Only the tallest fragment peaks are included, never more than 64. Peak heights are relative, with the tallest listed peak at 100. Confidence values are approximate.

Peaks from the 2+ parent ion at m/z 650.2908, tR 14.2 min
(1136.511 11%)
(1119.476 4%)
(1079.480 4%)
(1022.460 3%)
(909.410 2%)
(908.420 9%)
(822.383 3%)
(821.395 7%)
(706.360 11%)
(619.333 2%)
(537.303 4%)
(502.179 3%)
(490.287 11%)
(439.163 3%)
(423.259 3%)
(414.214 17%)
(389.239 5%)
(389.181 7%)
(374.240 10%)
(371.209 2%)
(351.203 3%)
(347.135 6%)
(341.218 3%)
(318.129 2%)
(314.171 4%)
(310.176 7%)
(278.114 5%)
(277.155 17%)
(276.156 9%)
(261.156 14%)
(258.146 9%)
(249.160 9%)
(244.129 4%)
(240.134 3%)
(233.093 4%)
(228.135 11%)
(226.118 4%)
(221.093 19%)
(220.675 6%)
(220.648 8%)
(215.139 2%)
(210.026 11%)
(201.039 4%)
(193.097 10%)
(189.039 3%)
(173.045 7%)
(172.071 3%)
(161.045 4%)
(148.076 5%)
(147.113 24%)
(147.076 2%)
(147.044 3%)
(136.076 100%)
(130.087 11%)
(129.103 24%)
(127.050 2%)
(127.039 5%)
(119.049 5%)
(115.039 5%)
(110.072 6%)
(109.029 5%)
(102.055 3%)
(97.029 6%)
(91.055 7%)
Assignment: YGGNSDSETIEK (confidence 0.99)
PTMs: none
Chemical formula: C53H82N14O24
Calculated monoisotopic mass: 1298.5626 Da
Precursor error: +3.4 ppm
Bonds covered: 11 of 11
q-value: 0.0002
Neutral mass: 1298.567 Da
Peak identities:
(1136.511 11%) <y11+>
(1119.476 4%) <y11-NH3+>
(1079.480 4%) <y10+>
(1022.460 3%) <y9+>
(909.410 2%) <unknown>
(908.420 9%) <y8+>
(822.383 3%) <unknown>
(821.395 7%) <y7+>
(706.360 11%) <y6+>
(619.333 2%) <y5+>
(537.303 4%) <unknown>
(502.179 3%) <unknown>
(490.287 11%) <y4+>
(439.163 3%) <unknown>
(423.259 3%) <unknown>
(414.214 17%) <unknown>
(389.239 5%) <y3+>
(389.181 7%) <unknown>
(374.240 10%) <unknown>
(371.209 2%) <unknown>
(351.203 3%) <unknown>
(347.135 6%) <unknown>
(341.218 3%) <unknown>
(318.129 2%) <int SET>
(314.171 4%) <unknown>
(310.176 7%) <unknown>
(278.114 5%) <b3+>
(277.155 17%) <unknown>
(276.156 9%) <y2+>
(261.156 14%) <unknown>
(258.146 9%) <y2-H2O+>
(249.160 9%) <unknown>
(244.129 4%) <unknown>
(240.134 3%) <unknown>
(233.093 4%) <unknown>
(228.135 11%) <unknown>
(226.118 4%) <unknown>
(221.093 19%) <b2+>
(220.675 6%) <unknown>
(220.648 8%) <unknown>
(215.139 2%) <int TI>
(210.026 11%) <unknown>
(201.039 4%) <unknown>
(193.097 10%) <a2+>
(189.039 3%) <unknown>
(173.045 7%) <unknown>
(172.071 3%) <int GN>
(161.045 4%) <unknown>
(148.076 5%) <unknown>
(147.113 24%) <y1+>
(147.076 2%) <unknown>
(147.044 3%) <unknown>
(136.076 100%) <imm Y>
(130.087 11%) <y1-NH3+>
(129.103 24%) <y1-H2O+>
(127.050 2%) <unknown>
(127.039 5%) <unknown>
(119.049 5%) <unknown>
(115.039 5%) <unknown>
(110.072 6%) <unknown>
(109.029 5%) <unknown>
(102.055 3%) <imm E>
(97.029 6%) <unknown>
(91.055 7%) <unknown>

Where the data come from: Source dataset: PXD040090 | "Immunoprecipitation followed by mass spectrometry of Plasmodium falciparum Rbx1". Sample: Plasmodium falciparum 3D7. Sample conditions: treatment: Myc-Trap immunoprecipitation; extract: anti-Myc immunoprecipitate eluate. Proteolysis: trypsin. How were the spectra acquired? On Q Exactive HF, using HCD.